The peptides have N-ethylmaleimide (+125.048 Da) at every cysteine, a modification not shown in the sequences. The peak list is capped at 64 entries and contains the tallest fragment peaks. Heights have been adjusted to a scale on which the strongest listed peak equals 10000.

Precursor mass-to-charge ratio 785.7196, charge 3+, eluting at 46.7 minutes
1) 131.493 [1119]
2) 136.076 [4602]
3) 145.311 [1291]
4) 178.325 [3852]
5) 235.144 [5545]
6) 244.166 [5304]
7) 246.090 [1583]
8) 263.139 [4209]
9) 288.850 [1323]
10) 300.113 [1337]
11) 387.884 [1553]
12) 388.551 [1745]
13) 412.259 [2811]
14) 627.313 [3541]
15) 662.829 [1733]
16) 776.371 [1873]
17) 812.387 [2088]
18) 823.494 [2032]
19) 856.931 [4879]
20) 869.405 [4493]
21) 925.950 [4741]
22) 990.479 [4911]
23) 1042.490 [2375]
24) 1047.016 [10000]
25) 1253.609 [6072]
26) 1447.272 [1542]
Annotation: y2 +PK at 244.166; y4 +PA at 412.259; y14^2 at 812.387; y15^2 +N at 869.405; y16^2 +L at 925.950; y17^2 +E at 990.479; y18^2 +L at 1047.016; b2 +YV at 263.139; a2 at 235.144; immonium Y at 136.076
Possible identities: {"YVLELNEQEQPREEGEPAPK": 0.90}
Modified residues: none | Calculated monoisotopic mass: 2354.1390 Da | Precursor mass error: -0.9 ppm | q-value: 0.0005 | Measured neutral mass: 2354.137 Da | Stretches of unproven order: Y1-V2, E7-E16, P17-A18, P19-K20

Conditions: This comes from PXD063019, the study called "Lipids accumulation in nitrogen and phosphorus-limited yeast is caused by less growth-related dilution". Species in the dataset: Yarrowia lipolytica and Rhodotorula toruloides. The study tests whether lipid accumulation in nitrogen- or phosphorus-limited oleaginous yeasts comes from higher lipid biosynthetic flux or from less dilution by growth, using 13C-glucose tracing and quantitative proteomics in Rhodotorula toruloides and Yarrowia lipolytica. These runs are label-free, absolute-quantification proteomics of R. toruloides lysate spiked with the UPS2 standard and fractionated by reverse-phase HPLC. The proteins were cleaved with trypsin. Fragmented using HCD.